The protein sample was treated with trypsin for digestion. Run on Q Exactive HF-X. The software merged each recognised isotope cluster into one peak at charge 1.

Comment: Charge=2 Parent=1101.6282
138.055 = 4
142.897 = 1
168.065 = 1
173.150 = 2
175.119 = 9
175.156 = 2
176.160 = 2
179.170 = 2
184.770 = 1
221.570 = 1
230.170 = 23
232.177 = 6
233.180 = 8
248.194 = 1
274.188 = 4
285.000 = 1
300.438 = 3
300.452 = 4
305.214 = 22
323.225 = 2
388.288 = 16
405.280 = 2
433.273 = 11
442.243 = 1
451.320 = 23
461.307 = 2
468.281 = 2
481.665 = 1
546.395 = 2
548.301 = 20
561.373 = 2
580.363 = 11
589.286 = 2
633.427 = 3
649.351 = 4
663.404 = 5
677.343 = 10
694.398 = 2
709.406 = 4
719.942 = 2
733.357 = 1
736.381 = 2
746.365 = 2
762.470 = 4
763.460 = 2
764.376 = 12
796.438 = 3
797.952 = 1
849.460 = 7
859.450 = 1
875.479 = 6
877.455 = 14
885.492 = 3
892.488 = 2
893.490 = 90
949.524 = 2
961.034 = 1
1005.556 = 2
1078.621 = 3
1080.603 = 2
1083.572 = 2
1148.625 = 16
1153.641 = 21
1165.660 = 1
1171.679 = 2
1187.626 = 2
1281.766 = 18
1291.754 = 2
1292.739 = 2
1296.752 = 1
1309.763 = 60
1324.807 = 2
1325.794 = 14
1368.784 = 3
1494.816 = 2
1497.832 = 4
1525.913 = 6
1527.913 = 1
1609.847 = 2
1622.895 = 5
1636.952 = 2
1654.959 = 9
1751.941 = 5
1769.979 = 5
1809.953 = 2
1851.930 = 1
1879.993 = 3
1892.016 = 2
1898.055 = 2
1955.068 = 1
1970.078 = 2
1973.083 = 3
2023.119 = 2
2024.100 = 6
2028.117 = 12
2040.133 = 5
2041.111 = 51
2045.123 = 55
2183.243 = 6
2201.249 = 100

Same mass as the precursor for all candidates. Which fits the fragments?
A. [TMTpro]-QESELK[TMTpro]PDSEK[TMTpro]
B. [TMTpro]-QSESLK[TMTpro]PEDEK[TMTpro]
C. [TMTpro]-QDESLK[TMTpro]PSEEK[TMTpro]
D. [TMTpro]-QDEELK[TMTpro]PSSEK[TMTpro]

Answer: C ([TMTpro]-QDESLK[TMTpro]PSEEK[TMTpro]).

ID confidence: 0.99
Annotation: 893.49 = y5+; 1309.76 = b6+; 451.32 = y1+; 305.21 = tag ion; 548.30 = b2+; 1281.77 = a6+; 1325.79 = y6+; 877.46 = b5+; 764.38 = b4+; 433.27 = b1+; 580.36 = y2+; 677.34 = b3+; 1654.96 = y9+; 849.46 = a5+; 875.48 = y5-H2O+; 1525.91 = y8+; 1622.90 = b9+; 1769.98 = y10+; 663.40 = y6++; 1751.94 = b10+; 649.35 = a3+; 709.41 = y3+; 762.47 = internal ESLK[TMTpro]; 796.44 = y4+; 633.43 = internal SLK[TMTpro]; 885.49 = y10++; 1636.95 = y9-H2O+; 546.40 = internal LK[TMTpro]; 719.94 = y7++; 763.46 = y8++; 736.38 = a4+; 1291.75 = b6-H2O+; 405.28 = a1+; 1292.74 = b6-NH3+; 746.37 = b4-H2O+; 859.45 = b5-H2O+